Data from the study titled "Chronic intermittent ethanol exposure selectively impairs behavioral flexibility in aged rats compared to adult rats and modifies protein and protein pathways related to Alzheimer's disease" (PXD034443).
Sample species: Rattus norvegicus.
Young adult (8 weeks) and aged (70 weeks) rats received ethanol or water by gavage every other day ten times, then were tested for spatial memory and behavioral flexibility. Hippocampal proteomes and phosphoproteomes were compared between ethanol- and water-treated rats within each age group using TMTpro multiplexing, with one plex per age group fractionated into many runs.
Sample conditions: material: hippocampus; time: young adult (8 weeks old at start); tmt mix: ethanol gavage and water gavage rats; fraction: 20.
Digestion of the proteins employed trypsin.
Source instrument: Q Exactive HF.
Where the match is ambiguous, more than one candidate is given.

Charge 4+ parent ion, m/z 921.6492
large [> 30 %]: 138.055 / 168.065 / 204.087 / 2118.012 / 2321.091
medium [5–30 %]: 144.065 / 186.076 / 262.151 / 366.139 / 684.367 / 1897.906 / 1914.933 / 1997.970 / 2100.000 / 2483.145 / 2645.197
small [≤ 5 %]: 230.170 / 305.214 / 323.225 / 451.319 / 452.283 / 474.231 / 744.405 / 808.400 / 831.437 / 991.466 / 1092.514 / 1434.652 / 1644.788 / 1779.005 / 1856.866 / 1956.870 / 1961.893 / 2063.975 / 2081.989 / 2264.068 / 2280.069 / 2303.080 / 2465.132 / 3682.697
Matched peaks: 262.151 (y2), 474.231 (y4), 684.367 (y6), 831.437 (y7), 991.466 (y8), 1092.514 (y9), 452.283 (b1), 138.055 (oxonium HexNAc fragment), 144.065 (oxonium HexNAc fragment), 168.065 (oxonium HexNAc-2H2O), 186.076 (oxonium HexNAc-H2O), 204.087 (oxonium HexNAc), 366.139 (oxonium HexHexNAc), 1914.933 (Y0), 2118.012 (Y1), 2264.068 (Y1+Fuc), 2321.091 (Y2), 2483.145 (Y3), 2645.197 (Y4), 305.214 (intact tag)
Best hit: (+304.21)-FEN(+1768.64)QTC(+57.02)FPLPDSR
Match confidence: highly likely
Mods: a TMTpro tag on the N-terminus, an N-glycan of composition HexNAc4Hex5Fuc1 on N3 and carbamidomethylation on C6 | Calculated mass: 3682.5662 Da | Bond coverage: 7 of 12 | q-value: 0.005 | Source protein: Versican core protein (Fragments) (Vcan, Q9ERB4) | Species: Rattus norvegicus